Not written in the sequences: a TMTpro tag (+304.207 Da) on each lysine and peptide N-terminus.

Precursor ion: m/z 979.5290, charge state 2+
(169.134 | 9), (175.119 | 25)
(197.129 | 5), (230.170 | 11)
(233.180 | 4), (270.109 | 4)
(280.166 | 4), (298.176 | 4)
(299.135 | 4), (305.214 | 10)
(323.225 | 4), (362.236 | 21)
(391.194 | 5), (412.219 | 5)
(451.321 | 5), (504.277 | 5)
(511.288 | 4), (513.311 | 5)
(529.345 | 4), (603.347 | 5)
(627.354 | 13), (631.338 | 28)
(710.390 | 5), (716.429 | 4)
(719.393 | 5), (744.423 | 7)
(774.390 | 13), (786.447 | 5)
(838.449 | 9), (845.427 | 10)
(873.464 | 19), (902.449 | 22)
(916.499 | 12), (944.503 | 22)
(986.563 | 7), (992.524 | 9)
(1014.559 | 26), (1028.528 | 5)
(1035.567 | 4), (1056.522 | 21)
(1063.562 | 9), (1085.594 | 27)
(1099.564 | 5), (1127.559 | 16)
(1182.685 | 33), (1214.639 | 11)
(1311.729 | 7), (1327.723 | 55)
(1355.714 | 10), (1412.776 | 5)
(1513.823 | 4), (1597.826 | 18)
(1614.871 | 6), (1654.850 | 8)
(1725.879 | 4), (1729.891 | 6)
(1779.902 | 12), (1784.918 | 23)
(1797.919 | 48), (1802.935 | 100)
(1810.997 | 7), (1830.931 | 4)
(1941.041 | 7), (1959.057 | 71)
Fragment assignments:
mz,ion
175.119,y1
391.194,y3
504.277,y4
603.347,y5
716.429,y6
1014.559,y9
1085.594,y10
1214.639,y11
1327.723,y12
362.236,b1
631.338,b4
744.423,b5
873.464,b6
944.503,b7
1355.714,b11
270.109,internal PGD
299.135,internal PSN
412.219,internal PSNL
511.288,internal PSNLV
305.214,tag ion
ID: GPGDLEAPSNLVISER (99%)
Modified residues: only the fixed ones; Molecular formula: C78[13C]7H141N21[15N]2O29; Theoretical neutral mass: 1957.0441 Da; Precursor error: -0.3 ppm; Intensity explained: 34%; Bonds covered: 10 of 15; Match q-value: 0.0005; Organism: Homo sapiens; Observed mass: 1957.043 Da

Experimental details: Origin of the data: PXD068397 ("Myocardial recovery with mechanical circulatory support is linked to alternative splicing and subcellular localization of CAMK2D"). This one is from Homo sapiens. Digest: trypsin. Mass spectrometer used: Q Exactive HF-X. Note that fragments of known charge are reported as if singly charged.